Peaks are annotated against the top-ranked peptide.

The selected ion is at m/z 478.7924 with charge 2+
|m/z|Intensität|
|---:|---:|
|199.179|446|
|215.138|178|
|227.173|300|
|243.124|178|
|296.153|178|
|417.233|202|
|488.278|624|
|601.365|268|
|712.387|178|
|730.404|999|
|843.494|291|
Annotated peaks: 488.28 (y4) | 601.37 (y5) | 730.40 (y6) | 843.49 (y7) | 227.17 (b2) | 712.39 (y6-H2O) | 199.18 (a2)
Top hit: LIELALER [less likely, 35%]; else LLELLAER [less likely, 25%]; else LLEILAER [less likely, 25%]
Precursor neutral mass: 955.570 Da

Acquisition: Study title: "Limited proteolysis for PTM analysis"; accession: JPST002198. Peptides were generated by digestion with trypsin. The data come from TripleTOF 5600.